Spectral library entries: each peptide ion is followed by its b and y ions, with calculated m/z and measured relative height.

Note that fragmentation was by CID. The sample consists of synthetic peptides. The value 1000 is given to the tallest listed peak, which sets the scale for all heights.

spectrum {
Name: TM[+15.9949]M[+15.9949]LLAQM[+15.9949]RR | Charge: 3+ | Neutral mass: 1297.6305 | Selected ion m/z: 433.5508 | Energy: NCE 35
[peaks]
166.114 | 1 "y2 2+"
175.119 | 11 "y1"
249.090 | 91 "b2"
303.661 | 15 "y4 2+"
331.220 | 4 "y2"
339.179 | 50 "y5 2+"
395.721 | 118 "y6 2+"
396.126 | 118 "b3"
452.263 | 174 "y7 2+"
478.255 | 1 "y3"
509.210 | 17 "b4"
525.781 | 1000 "y8 2+"
562.767 | 6 "b9 2+"
599.299 | 175 "y9 2+"
606.314 | 6 "y4"
622.294 | 12 "b5"
677.351 | 1 "y5"
693.331 | 4 "b6"
968.425 | 1 "b8"
}

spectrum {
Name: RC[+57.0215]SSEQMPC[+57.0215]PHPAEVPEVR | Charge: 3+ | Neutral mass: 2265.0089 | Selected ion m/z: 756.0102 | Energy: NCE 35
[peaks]
246.105 | 8 "b4 2+"
250.645 | 3 "y4 2+"
274.187 | 248 "y2"
300.179 | 11 "y5 2+"
317.139 | 10 "b2"
400.219 | 18 "y7 2+"
403.230 | 9 "y3"
404.171 | 9 "b3"
440.176 | 25 "b7 2+"
448.745 | 92 "y8 2+"
491.203 | 20 "b4"
500.283 | 110 "y4"
517.275 | 32 "y9 2+"
565.801 | 123 "y10 2+"
568.718 | 24 "b9 2+"
599.351 | 158 "y5"
617.244 | 16 "b10 2+"
620.246 | 85 "b5"
645.817 | 24 "y11 2+"
685.774 | 583 "b11 2+"
694.343 | 189 "y12 2+"
728.394 | 236 "y6"
734.300 | 155 "b12 2+"
748.304 | 132 "b6"
769.818 | 28 "b13 2+"
799.431 | 51 "y7"
823.893 | 5 "y14 2+"
834.340 | 227 "b14 2+"
879.345 | 308 "b7"
883.874 | 139 "b15 2+"
888.414 | 22 "y15 2+"
896.484 | 1000 "y8"
931.930 | 15 "y16 2+"
932.400 | 33 "b16 2+"
975.446 | 14 "y17 2+"
976.398 | 37 "b8"
996.922 | 958 "b17 2+"
1033.542 | 72 "y9"
1046.456 | 122 "b18 2+"
1055.461 | 37 "y18 2+"
1130.595 | 117 "y10"
1136.428 | 234 "b9"
1233.481 | 7 "b10"
1290.626 | 7 "y11"
1370.540 | 86 "b11"
1387.679 | 17 "y12"
1766.741 | 1 "b15"
}

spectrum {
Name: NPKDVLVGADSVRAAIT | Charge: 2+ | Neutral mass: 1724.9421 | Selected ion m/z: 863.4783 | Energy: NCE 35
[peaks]
304.187 | 1 "y3"
340.198 | 12 "b3"
375.224 | 4 "y4"
412.237 | 8 "b8 2+"
416.730 | 3 "y8 2+"
455.225 | 26 "b4"
505.269 | 4 "b10 2+"
530.293 | 5 "y11 2+"
531.325 | 64 "y5"
554.293 | 47 "b5"
598.320 | 13 "b12 2+"
630.393 | 25 "y6"
636.370 | 4 "y13 2+"
667.377 | 89 "b6"
676.370 | 70 "b13 2+"
711.889 | 24 "b14 2+"
717.425 | 125 "y7"
747.407 | 463 "b15 2+"
757.930 | 548 "y15 2+"
766.446 | 228 "b7"
803.949 | 1000 "b16 2+"
806.457 | 204 "y16 2+"
823.467 | 127 "b8"
832.452 | 210 "y8"
894.504 | 41 "b9"
903.489 | 68 "y9"
960.511 | 389 "y10"
1009.531 | 65 "b10"
1059.579 | 185 "y11"
1096.563 | 17 "b11"
1172.663 | 118 "y12"
1195.632 | 35 "b12"
1271.732 | 54 "y13"
1351.733 | 13 "b13"
1386.759 | 73 "y14"
1422.770 | 1 "b14"
1493.807 | 14 "b15"
1514.854 | 11 "y15"
1606.891 | 1 "b16"
}

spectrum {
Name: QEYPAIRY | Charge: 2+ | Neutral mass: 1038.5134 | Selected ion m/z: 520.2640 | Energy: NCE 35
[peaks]
182.081 | 151 "y1"
258.108 | 131 "b2"
310.182 | 798 "y5 2+"
338.182 | 771 "y2"
391.713 | 281 "y6 2+"
421.172 | 307 "b3"
429.727 | 197 "b7 2+"
451.266 | 175 "y3"
456.235 | 15 "y7 2+"
522.303 | 1 "y4"
589.262 | 5 "b5"
619.356 | 1000 "y5"
702.346 | 26 "b6"
782.420 | 303 "y6"
858.447 | 55 "b7"
911.462 | 80 "y7"
}

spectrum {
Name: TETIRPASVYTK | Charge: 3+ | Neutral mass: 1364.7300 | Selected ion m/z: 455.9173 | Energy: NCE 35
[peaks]
147.113 | 3 "y1"
206.116 | 1 "y3 2+"
231.098 | 208 "b2"
248.160 | 4 "y2"
255.650 | 1 "y4 2+"
299.166 | 2 "y5 2+"
301.169 | 16 "b5 2+"
332.145 | 16 "b3"
349.695 | 3 "b6 2+"
383.211 | 16 "y7 2+"
385.214 | 4 "b7 2+"
411.224 | 11 "y3"
428.730 | 5 "b8 2+"
461.261 | 15 "y8 2+"
478.264 | 2 "b9 2+"
510.292 | 4 "y4"
517.803 | 85 "y9 2+"
559.796 | 96 "b10 2+"
568.327 | 1000 "y10 2+"
597.324 | 7 "y5"
601.330 | 17 "b5"
610.320 | 7 "b11 2+"
632.848 | 68 "y11 2+"
668.361 | 2 "y6"
698.383 | 1 "b6"
765.414 | 19 "y7"
769.420 | 1 "b7"
856.452 | 1 "b8"
921.515 | 1 "y8"
955.521 | 1 "b9"
1034.599 | 1 "y9"
1118.584 | 1 "b10"
}

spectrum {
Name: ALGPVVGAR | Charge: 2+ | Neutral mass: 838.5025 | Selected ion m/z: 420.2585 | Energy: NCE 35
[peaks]
175.119 | 13 "y1"
185.128 | 296 "b2"
242.150 | 100 "b3"
246.156 | 16 "y2"
251.161 | 9 "y5 2+"
299.687 | 228 "y6 2+"
303.178 | 204 "y3"
328.198 | 796 "y7 2+"
339.203 | 6 "b4"
384.740 | 62 "y8 2+"
402.246 | 91 "y4"
438.271 | 37 "b5"
501.314 | 24 "y5"
537.340 | 144 "b6"
594.361 | 12 "b7"
598.367 | 167 "y6"
655.389 | 1000 "y7"
665.398 | 14 "b8"
768.473 | 3 "y8"
}